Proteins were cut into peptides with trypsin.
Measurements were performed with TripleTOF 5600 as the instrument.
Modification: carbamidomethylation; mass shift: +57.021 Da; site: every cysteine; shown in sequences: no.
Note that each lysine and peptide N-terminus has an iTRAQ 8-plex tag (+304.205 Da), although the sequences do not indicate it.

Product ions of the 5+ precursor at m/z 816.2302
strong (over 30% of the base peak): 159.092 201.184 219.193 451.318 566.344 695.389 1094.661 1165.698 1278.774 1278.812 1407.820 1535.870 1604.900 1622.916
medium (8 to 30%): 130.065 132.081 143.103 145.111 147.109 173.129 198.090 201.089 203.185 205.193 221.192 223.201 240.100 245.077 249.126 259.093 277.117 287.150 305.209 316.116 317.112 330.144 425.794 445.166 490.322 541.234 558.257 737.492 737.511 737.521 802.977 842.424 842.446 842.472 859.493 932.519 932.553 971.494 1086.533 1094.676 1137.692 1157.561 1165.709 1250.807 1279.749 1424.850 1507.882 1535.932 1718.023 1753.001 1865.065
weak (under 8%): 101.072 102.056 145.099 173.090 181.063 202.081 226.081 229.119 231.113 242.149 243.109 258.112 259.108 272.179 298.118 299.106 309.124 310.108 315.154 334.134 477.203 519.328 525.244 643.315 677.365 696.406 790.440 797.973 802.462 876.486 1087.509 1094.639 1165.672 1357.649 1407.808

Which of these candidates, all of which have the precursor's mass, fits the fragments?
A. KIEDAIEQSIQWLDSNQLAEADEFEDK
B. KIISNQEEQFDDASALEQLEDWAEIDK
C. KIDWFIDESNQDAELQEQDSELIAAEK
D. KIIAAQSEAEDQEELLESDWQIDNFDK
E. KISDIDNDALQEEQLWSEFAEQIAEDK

A = KIEDAIEQSIQWLDSNQLAEADEFEDK. Totals of matched b and y ions: 18 for A, 4 for B, 3 for C, 4 for D and 5 for E.

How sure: near certain, 99%
Identified fragments: y1 at 451.32; y2 at 566.34; y3 at 695.39; y4 at 842.45; y5 at 971.49; y6 at 1086.53; y7 at 1157.56; y9 at 1357.65; b1 at 737.51; b2 2+ at 425.79; b3 2+ at 490.32; b4 at 1094.66; b5 at 1165.71; b6 at 1278.77; b7 at 1407.82; b8 at 1535.87; b9 at 1622.92; b11 2+ at 932.52; y3-H2O at 677.37; b9-H2O at 1604.90; b10-H2O at 1718.02; b10-H2O 2+ at 859.49; a8 at 1507.88; int SN at 202.08; int LD at 229.12; int IQ at 242.15; int NQ at 243.11; int ED at 245.08; int EF-H2O at 259.11; int EF at 277.12; int DSNQ at 445.17; Q immonium at 101.07; W immonium at 159.09; tag ion at 305.21